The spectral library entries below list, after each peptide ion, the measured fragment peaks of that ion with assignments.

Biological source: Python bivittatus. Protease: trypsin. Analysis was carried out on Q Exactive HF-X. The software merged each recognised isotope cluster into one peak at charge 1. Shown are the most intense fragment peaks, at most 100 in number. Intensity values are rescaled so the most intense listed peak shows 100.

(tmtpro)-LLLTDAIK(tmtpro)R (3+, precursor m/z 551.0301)
110.072 -> 17
112.087 -> 3 [imm(R-NH3)]
115.087 -> 2
116.071 -> 1
120.081 -> 11
136.076 -> 5
157.134 -> 3
158.092 -> 4 [y1-NH3+]
169.134 -> 4
175.086 -> 1
175.119 -> 28 [y1+]
185.128 -> 1
197.129 -> 3
217.082 -> 2
223.144 -> 2
230.171 -> 14
232.177 -> 5
233.181 -> 6
271.177 -> 1
288.203 -> 30
304.214 -> 1 [y2++]
305.214 -> 15 [whole tag]
322.737 -> 2
323.225 -> 19
360.756 -> 1 [y3++]
364.254 -> 2
376.288 -> 2
388.288 -> 7
390.303 -> 6 [a1+]
392.247 -> 3
396.295 -> 2
404.282 -> 4
418.298 -> 16 [b1+]
420.241 -> 2
451.320 -> 24
453.788 -> 2 [y5++]
461.304 -> 4
477.263 -> 1
516.310 -> 2
517.364 -> 1
522.358 -> 16
531.383 -> 18 [b2+]
538.351 -> 4
574.388 -> 6
590.395 -> 7 [y2-NH3+]
601.967 -> 2
620.358 -> 3
625.646 -> 2
630.406 -> 5
631.405 -> 13
634.415 -> 4
636.423 -> 5
644.467 -> 10 [b3+]
648.990 -> 1
664.871 -> 5
703.478 -> 2 [y3-NH3+]
705.372 -> 3
711.458 -> 4
748.426 -> 2
791.542 -> 53 [y4+]
829.888 -> 1
860.489 -> 1
860.541 -> 20 [b5+]
875.420 -> 1
889.541 -> 3 [y5-NH3+]
906.568 -> 4 [y5+]
931.577 -> 6 [b6+]
960.564 -> 2
990.587 -> 2 [y6-NH3+]
1007.617 -> 9 [y6+]
1044.661 -> 3 [b7+]
1073.648 -> 2
1120.701 -> 7 [y7+]
1168.598 -> 1
1171.608 -> 1
1173.614 -> 2
1233.783 -> 15 [y8+]
1257.757 -> 4
1259.781 -> 2
1312.774 -> 9
1328.798 -> 11
1330.680 -> 4
1330.803 -> 52
1334.816 -> 4
1336.821 -> 11
1338.829 -> 10
1340.842 -> 19
1342.830 -> 6
1346.865 -> 4
1359.801 -> 12
1367.825 -> 7
1418.902 -> 6
1472.917 -> 8
1476.942 -> 3
1478.924 -> 3
1489.818 -> 15
1489.937 -> 100
1493.825 -> 7
1494.952 -> 97
1518.932 -> 6
Estimated confidence: 99%

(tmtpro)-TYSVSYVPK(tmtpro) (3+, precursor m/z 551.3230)
110.072 -> 2
119.049 -> 3
136.076 -> 59 [imm(Y)]
159.113 -> 1
169.097 -> 3
223.108 -> 4 [int. YS-CO]
230.170 -> 4
233.180 -> 1
235.144 -> 1
251.103 -> 2 [int. YS]
256.129 -> 5
305.214 -> 5 [whole tag]
323.224 -> 2
388.288 -> 4
406.262 -> 7 [b1+]
451.320 -> 21 [y1+]
541.330 -> 1 [a2+]
547.370 -> 1
548.373 -> 100 [y2+]
569.325 -> 14 [b2+]
628.362 -> 1 [a3+]
638.347 -> 12 [b3-H2O+]
647.441 -> 2 [y3+]
656.357 -> 27 [b3+]
707.369 -> 1
727.431 -> 3 [a4+]
737.415 -> 5 [b4-H2O+]
755.426 -> 13 [b4+]
806.437 -> 3
814.462 -> 2 [a5+]
824.447 -> 48 [b5-H2O+]
842.458 -> 29 [b5+]
959.515 -> 2
977.526 -> 4 [a6+]
987.511 -> 9 [b6-H2O+]
1005.521 -> 6 [b6+]
Estimated confidence: 99%

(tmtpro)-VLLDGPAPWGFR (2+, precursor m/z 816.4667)
110.072 -> 17
112.087 -> 2 [imm(R-NH3)]
115.087 -> 1
120.081 -> 11 [imm(F)]
136.076 -> 5
155.082 -> 1 [int. GP]
158.092 -> 1 [y1-NH3+]
159.092 -> 3 [imm(W)]
175.119 -> 11 [y1+]
183.113 -> 1
183.149 -> 2
197.128 -> 2
201.123 -> 2
207.124 -> 1
209.103 -> 2
211.144 -> 1
212.103 -> 1
226.119 -> 1 [int. GPA]
227.103 -> 1
230.170 -> 13
232.177 -> 2
233.180 -> 5
235.120 -> 1
248.194 -> 1
256.144 -> 3 [int. PW-CO]
258.145 -> 2
284.140 -> 2 [int. PW]
284.160 -> 3
300.478 -> 1
305.214 -> 14 [whole tag]
322.187 -> 2 [y2+]
323.225 -> 22
341.161 -> 2 [int. PWG]
362.236 -> 1
366.176 -> 1
376.250 -> 1
376.288 -> 9 [a1+]
379.210 -> 1 [y3+]
388.287 -> 4
404.283 -> 19 [b1+]
418.298 -> 3
420.241 -> 1
434.257 -> 1
451.320 -> 13
475.321 -> 1
492.617 -> 1
508.342 -> 1
517.367 -> 9 [b2+]
538.353 -> 1
548.320 -> 2
548.374 -> 2
564.403 -> 1
565.363 -> 2
569.833 -> 1
576.368 -> 3
592.863 -> 2
602.307 -> 2
630.450 -> 4 [b3+]
645.315 -> 6 [y5-NH3+]
662.340 -> 5 [y5+]
738.422 -> 1
745.478 -> 20 [b4+]
776.427 -> 2
783.438 -> 1
784.434 -> 2
802.501 -> 5 [b5+]
830.430 -> 2 [y7+]
838.477 -> 2
870.427 -> 5 [y8-NH3+]
887.452 -> 100 [y8+]
888.522 -> 1
942.595 -> 1 [a7+]
970.591 -> 7 [b7+]
1002.480 -> 7 [y9+]
1037.514 -> 1
1115.562 -> 7 [y10+]
1228.647 -> 12 [y11+]
1327.707 -> 1
1366.771 -> 10
1390.840 -> 2
1402.756 -> 3
1411.738 -> 3
1418.828 -> 5
1453.757 -> 4
1457.784 -> 1
1458.777 -> 5
1471.787 -> 40
1475.804 -> 54
1478.799 -> 2
1503.830 -> 4
1574.869 -> 2
1631.923 -> 62 [prec+]
1661.862 -> 2
Estimated confidence: 99%

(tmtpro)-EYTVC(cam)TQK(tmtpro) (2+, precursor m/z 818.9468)
173.150 -> 1
175.119 -> 1
179.170 -> 1
230.170 -> 15
232.177 -> 2
233.180 -> 5
248.194 -> 1
305.214 -> 10 [whole tag]
388.288 -> 4
406.262 -> 4 [a1+]
434.257 -> 24 [b1+]
451.320 -> 17 [y1+]
562.352 -> 2 [y2-NH3+]
569.326 -> 3 [a2+]
579.378 -> 8 [y2+]
597.321 -> 11 [b2+]
654.342 -> 2
670.373 -> 2 [a3+]
680.319 -> 1
680.358 -> 3 [b3-H2O+]
680.426 -> 11 [y3+]
684.333 -> 1
685.337 -> 2
698.368 -> 18 [b3+]
753.409 -> 1
769.442 -> 4
779.428 -> 4 [b4-H2O+]
784.405 -> 1
786.906 -> 2
798.439 -> 3
809.941 -> 3 [prec-H2O++]
823.432 -> 1 [y4-NH3+]
840.457 -> 20 [y4+]
866.458 -> 2
929.472 -> 3 [a5+]
939.525 -> 8 [y5+]
957.467 -> 10 [b5+]
967.506 -> 2
1030.519 -> 1 [a6+]
1040.501 -> 2 [b6-H2O+]
1040.574 -> 7 [y6+]
1043.501 -> 1
1048.520 -> 3
1058.515 -> 5 [b6+]
1075.539 -> 2
1158.578 -> 1 [a7+]
1168.563 -> 2 [b7-H2O+]
1186.572 -> 7 [b7+]
1203.637 -> 8 [y7+]
1204.579 -> 2
1243.573 -> 1
1252.603 -> 2
1332.678 -> 4
1404.715 -> 2
1407.723 -> 5
1411.667 -> 1
1436.737 -> 3
1458.732 -> 3
1463.746 -> 9
1475.748 -> 33
1480.764 -> 69
1509.757 -> 2
1592.862 -> 16
1619.865 -> 3
1636.886 -> 100 [prec+]
Estimated confidence: 99%

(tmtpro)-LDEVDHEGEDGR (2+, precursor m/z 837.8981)
110.072 -> 4 [imm(H)]
112.087 -> 2 [imm(R-NH3)]
136.076 -> 4
157.108 -> 1 [y1-H2O+]
158.092 -> 3 [y1-NH3+]
173.150 -> 2
175.119 -> 9 [y1+]
175.156 -> 2
179.170 -> 2
210.369 -> 7
215.114 -> 2 [y2-NH3+]
230.170 -> 13
232.141 -> 46 [y2+]
232.177 -> 3
233.180 -> 7
246.156 -> 2
248.194 -> 2
268.140 -> 2
305.214 -> 9 [whole tag]
319.193 -> 2
323.225 -> 5
347.168 -> 4 [y3+]
388.288 -> 2
390.304 -> 4 [a1+]
418.299 -> 9 [b1+]
419.257 -> 2
420.243 -> 1
434.256 -> 2
451.320 -> 10
487.298 -> 4
490.295 -> 2
504.275 -> 2
526.225 -> 3
533.232 -> 14 [y5+]
533.326 -> 16 [b2+]
560.374 -> 2
564.404 -> 1
571.786 -> 2 [b7++]
580.360 -> 2
606.877 -> 2
638.241 -> 2
651.434 -> 2
655.267 -> 3
662.272 -> 2 [y6+]
662.368 -> 8 [b3+]
664.819 -> 2 [b9++]
722.330 -> 3 [b10++]
739.300 -> 2
761.437 -> 5 [b4+]
778.461 -> 2
779.458 -> 5
781.325 -> 2 [y7-H2O+]
782.305 -> 2 [y7-NH3+]
799.333 -> 75 [y7+]
807.880 -> 4
813.396 -> 2
819.897 -> 2
820.868 -> 2
875.453 -> 1
876.463 -> 32 [b5+]
897.393 -> 5
908.499 -> 3
914.358 -> 5 [y8+]
1013.427 -> 7 [y9+]
1013.518 -> 4 [b6+]
1124.456 -> 2 [y10-H2O+]
1139.552 -> 3
1142.467 -> 19 [y10+]
1142.563 -> 5 [b7+]
1144.560 -> 5
1225.535 -> 6
1243.544 -> 6
1257.498 -> 10 [y11+]
1282.515 -> 2
1284.515 -> 2
1288.535 -> 6
1299.688 -> 21
1328.625 -> 2 [b9+]
1363.568 -> 2
1425.629 -> 1
1431.752 -> 1
1443.657 -> 18 [b10+]
1445.623 -> 3
1450.764 -> 2
1455.776 -> 3
1496.634 -> 10
1499.636 -> 3
1500.655 -> 10
1502.648 -> 10
1513.652 -> 10
1514.671 -> 16
1515.708 -> 21
1516.683 -> 9
1518.668 -> 76
1521.718 -> 7
1547.680 -> 2
1592.883 -> 6
1610.900 -> 21
1656.768 -> 14
1675.854 -> 100
Estimated confidence: 99%

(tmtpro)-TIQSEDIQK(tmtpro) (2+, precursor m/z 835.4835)
110.072 -> 2
173.150 -> 2
174.153 -> 2
175.119 -> 5
179.170 -> 2
198.076 -> 6
209.725 -> 5
230.170 -> 20
232.177 -> 4
233.180 -> 7
248.194 -> 2
269.114 -> 4
276.217 -> 2
288.204 -> 1
305.215 -> 21 [whole tag]
323.225 -> 4
348.258 -> 1
362.237 -> 3
376.252 -> 3
378.268 -> 4 [a1+]
388.253 -> 2
388.288 -> 10
406.262 -> 19 [b1+]
406.740 -> 5
418.299 -> 4
433.273 -> 2
451.320 -> 24 [y1+]
452.285 -> 1
491.352 -> 2 [a2+]
501.336 -> 3 [b2-H2O+]
505.295 -> 7
519.346 -> 11 [b2+]
548.373 -> 13
562.353 -> 4 [y2-NH3+]
565.363 -> 2
579.380 -> 13 [y2+]
618.378 -> 6
621.353 -> 19
627.416 -> 2
628.417 -> 3
647.405 -> 12 [b3+]
664.405 -> 2
689.415 -> 4
692.463 -> 18 [y3+]
729.447 -> 6
734.438 -> 2 [b4+]
735.440 -> 2
774.468 -> 5
775.471 -> 11
785.990 -> 2
792.493 -> 3
793.446 -> 4
804.472 -> 2
807.489 -> 9 [y4+]
812.475 -> 3
818.458 -> 4
826.982 -> 6
853.511 -> 2
854.515 -> 3
863.482 -> 2 [b5+]
864.487 -> 3
896.525 -> 3
936.534 -> 2 [y5+]
937.536 -> 2 [y5+ M+1]
978.508 -> 11 [b6+]
979.511 -> 19
1006.551 -> 1
1023.563 -> 11 [y6+]
1033.552 -> 2
1050.571 -> 4
1063.603 -> 2
1092.594 -> 12
1109.616 -> 1
1134.610 -> 3
1135.599 -> 3
1151.625 -> 5 [y7+]
1192.660 -> 1
1207.775 -> 3
1220.649 -> 11
1237.670 -> 3
1241.745 -> 9
1246.763 -> 11
1265.712 -> 6
1278.659 -> 1
1284.676 -> 2
1304.828 -> 8
1366.763 -> 3
1401.879 -> 46
1438.785 -> 1
1441.804 -> 6
1451.724 -> 2
1491.808 -> 6
1497.827 -> 10
1499.822 -> 2
1509.828 -> 38
1514.845 -> 68
1540.855 -> 2
1606.835 -> 4
1653.944 -> 7
1670.965 -> 100
Estimated confidence: 99%